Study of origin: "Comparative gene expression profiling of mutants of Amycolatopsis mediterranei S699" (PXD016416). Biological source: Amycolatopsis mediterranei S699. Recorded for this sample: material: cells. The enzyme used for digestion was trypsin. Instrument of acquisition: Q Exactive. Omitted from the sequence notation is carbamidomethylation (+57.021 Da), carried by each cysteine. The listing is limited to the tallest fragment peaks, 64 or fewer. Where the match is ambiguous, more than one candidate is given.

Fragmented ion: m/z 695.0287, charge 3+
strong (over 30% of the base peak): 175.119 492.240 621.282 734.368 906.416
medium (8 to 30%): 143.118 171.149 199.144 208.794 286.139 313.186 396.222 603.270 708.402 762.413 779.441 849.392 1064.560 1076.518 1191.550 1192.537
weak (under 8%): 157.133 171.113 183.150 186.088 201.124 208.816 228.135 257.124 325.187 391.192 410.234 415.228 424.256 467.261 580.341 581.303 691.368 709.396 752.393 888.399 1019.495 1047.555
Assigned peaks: y1 (175.119), y3 (391.192), y4 (492.240), y5 (621.282), y6 (734.368), y7 (849.392), y8 (906.416), y9 (1019.495), y10 (1076.518), y11 (1191.550), b2 (199.144), b3 (313.186), b4 (410.234), b6 (580.341), b7 (708.402), b8 (779.441), b11 (1064.560), y5-H2O (603.270), y8-H2O (888.399), b7-NH3 (691.368), b8-NH3 (762.413), b11-NH3 (1047.555), a2 (171.149), internal LG-CO (143.118), internal LG (171.113), internal GQ (186.088), internal GLG (228.135), internal GQA (257.124), internal IDG (286.139), internal NPL (325.187), internal PLGQ (396.222), internal VNPL (424.256), internal PLGQA (467.261)
Proposed peptides:
  VVNPLGQAIDGLGDIETTDR [near certain]
PTMs: none; Formula: C88H147N25O33; Calculated mass: 2082.0593 Da; Error: +2.4 ppm; Intensity explained: 90%; Bond coverage: 16 of 19; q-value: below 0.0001; Protein match: ATP synthase subunit alpha (atpA, A0A9R0P570); Residues: 110-129